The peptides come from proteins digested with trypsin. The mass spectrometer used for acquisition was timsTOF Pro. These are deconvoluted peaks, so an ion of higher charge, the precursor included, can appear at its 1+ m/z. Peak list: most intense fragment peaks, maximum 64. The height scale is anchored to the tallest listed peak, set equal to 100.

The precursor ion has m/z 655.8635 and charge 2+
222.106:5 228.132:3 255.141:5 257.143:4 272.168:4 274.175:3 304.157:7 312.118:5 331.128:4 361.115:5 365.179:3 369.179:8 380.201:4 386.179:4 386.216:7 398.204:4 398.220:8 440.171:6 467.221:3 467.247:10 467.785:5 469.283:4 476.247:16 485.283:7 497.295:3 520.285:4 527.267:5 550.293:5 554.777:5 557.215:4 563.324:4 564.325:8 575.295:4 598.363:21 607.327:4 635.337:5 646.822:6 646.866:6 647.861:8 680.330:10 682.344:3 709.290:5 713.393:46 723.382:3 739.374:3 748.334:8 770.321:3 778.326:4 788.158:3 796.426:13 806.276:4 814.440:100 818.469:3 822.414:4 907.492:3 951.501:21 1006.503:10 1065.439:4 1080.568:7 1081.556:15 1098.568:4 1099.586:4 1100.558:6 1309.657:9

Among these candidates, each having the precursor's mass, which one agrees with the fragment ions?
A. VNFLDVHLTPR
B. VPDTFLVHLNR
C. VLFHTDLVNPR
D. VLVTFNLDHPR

Pick C, VLFHTDLVNPR.

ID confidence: 99%
Annotation: 255.141 = y2-NH3 | 272.168 = y2 | 386.179 = internal-FHT | 386.216 = y3 | 398.220 = internal-LFH | 467.221 = internal-HTDL | 467.247 = y8-H2O++ | 476.247 = y8++ | 485.283 = y4 | 497.295 = b4 | 520.285 = b9++ | 598.363 = y5 | 646.866 = precursor-H2O++ | 713.393 = y6 | 796.426 = y7-H2O | 814.440 = y7 | 907.492 = b8-H2O | 951.501 = y8 | 1080.568 = y9-H2O | 1081.556 = y9-NH3 | 1098.568 = y9